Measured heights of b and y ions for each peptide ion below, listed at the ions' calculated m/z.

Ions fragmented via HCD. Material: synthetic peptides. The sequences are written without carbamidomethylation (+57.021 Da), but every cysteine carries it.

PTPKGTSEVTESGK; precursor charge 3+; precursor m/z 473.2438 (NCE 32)
610.312	999 (y_12^2)
521.257	845 (y_5)
994.469	579 (y_10)
291.166	554 (y_3)
199.108	481 (b_2)
620.325	410 (y_6)
561.786	385 (y_11^2)
660.836	372 (y_13^2)
798.399	214 (b_8)
420.209	195 (y_4)
204.134	168 (y_2)
836.400	164 (y_8)
749.368	139 (y_7)
147.113	99 (y_1)
399.703	96 (b_8^2)
1122.564	94 (y_11)
937.447	72 (y_9)
261.132	68 (y_5^2)
897.468	43 (b_9)
310.666	30 (y_6^2)
564.283	17 (b_11^2)
424.255	16 (b_4)
449.237	15 (b_9^2)
669.357	14 (b_7)
499.761	9 (b_10^2)
291.666	8 (b_6^2)

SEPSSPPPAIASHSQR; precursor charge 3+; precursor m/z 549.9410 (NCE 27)
580.812	999 (y_11^2)
716.371	430 (y_14^2)
624.328	364 (y_12^2)
532.286	265 (y_10^2)
217.082	186 (b_2)
667.844	178 (y_13^2)
685.338	83 (y_6)
483.759	80 (y_9^2)
1063.564	72 (y_10)
966.512	58 (y_9)
614.300	55 (y_5)
264.138	32 (y_4^2)
527.268	26 (y_4)
390.210	24 (y_3)
343.172	23 (y_6^2)
399.714	18 (y_7^2)
798.422	18 (y_7)
307.654	16 (y_5^2)
1160.617	14 (y_11)
175.119	12 (y_1)
488.199	12 (b_5)
869.459	10 (y_8)
303.178	10 (y_2)
314.135	8 (b_3)
401.167	5 (b_4)

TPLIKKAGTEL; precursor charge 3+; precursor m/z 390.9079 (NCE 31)
132.102	999 (y_1)
199.108	413 (b_2)
455.790	333 (b_9^2)
746.441	306 (y_7)
312.192	255 (b_3)
859.525	244 (y_8)

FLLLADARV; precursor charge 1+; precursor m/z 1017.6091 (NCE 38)
345.224	999 (y_3)
261.160	920 (b_2)
374.244	492 (b_3)
487.328	70 (b_4)
274.187	67 (y_2)
900.530	58 (b_8)
460.251	49 (y_4)